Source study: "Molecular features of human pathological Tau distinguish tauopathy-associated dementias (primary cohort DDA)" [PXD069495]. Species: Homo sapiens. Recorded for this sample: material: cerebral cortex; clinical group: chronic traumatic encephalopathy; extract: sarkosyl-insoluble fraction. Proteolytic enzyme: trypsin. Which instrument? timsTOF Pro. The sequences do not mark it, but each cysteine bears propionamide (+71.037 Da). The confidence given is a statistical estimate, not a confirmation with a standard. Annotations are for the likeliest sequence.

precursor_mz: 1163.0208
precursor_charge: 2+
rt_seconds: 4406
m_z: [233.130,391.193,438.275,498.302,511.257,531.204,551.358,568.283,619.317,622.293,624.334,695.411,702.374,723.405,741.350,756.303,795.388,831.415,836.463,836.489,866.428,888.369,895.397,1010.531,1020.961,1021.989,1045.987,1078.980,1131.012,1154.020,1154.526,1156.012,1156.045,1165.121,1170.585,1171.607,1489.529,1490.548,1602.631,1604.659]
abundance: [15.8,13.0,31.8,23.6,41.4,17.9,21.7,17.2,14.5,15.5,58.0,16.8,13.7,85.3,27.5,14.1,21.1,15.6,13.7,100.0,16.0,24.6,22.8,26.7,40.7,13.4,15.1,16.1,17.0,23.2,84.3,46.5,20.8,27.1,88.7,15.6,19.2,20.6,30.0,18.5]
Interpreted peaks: 511.257 -> b5; 551.358 -> PQLVI internal; 622.293 -> y5; 624.334 -> b6; 695.411 -> a7; 723.405 -> b7; 836.489 -> b8; 895.397 -> y8; 1010.531 -> b9; 1154.020 -> p-18^2+; 1154.526 -> p-17^2+; 1489.529 -> y12; 1602.631 -> y13
ID: IGDPQLVICMDCSADTMTNR
Estimated confidence: very likely, 90%
Other contenders: none in contention
PTMs: only the fixed ones
Monoisotopic mass: 2324.0269 Da
Bond coverage: 7 of 19
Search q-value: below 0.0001
Protein: Adenylate kinase isoenzyme 5 (AK5, Q9Y6K8)
Location: 477-496